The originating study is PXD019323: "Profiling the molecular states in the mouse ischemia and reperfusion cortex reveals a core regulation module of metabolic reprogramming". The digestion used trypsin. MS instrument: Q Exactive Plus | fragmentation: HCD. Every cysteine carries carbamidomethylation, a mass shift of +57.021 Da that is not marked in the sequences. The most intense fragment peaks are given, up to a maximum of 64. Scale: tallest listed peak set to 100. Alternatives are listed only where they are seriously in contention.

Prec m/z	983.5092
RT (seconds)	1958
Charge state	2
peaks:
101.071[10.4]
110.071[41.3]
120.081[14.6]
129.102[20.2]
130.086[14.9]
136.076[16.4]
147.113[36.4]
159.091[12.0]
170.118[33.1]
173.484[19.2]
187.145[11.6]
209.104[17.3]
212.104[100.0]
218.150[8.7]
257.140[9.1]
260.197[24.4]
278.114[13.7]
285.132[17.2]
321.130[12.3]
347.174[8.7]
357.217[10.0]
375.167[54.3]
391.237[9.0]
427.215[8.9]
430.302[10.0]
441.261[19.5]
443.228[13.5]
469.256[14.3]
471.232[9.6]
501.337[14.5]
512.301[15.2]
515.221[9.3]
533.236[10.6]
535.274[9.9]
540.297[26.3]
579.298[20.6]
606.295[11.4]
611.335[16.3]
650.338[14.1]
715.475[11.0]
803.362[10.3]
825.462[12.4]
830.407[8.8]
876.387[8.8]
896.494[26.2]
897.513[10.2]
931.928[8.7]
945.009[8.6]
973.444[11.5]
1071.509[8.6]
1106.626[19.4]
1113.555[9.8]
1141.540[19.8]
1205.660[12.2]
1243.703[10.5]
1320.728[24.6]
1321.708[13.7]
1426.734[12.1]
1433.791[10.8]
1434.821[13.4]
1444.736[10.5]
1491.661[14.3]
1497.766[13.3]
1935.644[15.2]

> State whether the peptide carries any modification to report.
Reportable modification: yes; hydroxyisobutyrylation on K7.

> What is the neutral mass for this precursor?
1965.004 Da [(m/z − 1.00728) × 2].

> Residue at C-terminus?
K = lysine.

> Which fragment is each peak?
y1 +K (147.113) | y2 +L (260.197) | y3 +M (391.237) | y5 +GM (579.298) | y6 +A (650.338) | y10 (1141.540) | y12 +AK(+86.04) (1426.734) | y13 +A (1497.766) | b4 (469.256) | b5 +A (540.297) | b6 +A (611.335) | b7 +K(+86.04) (825.462) | b8 +A (896.494) | b13 (1444.736) | y1-H2O (129.102) | y1-NH3 (130.086) | a4 (441.261) | a5 (512.301) | immonium Q (101.071) | immonium H (110.071) | immonium F (120.081) | immonium Y (136.076)

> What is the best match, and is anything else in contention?
* ALFHAAK(+86.04)AYEQAGMMLK (0.90)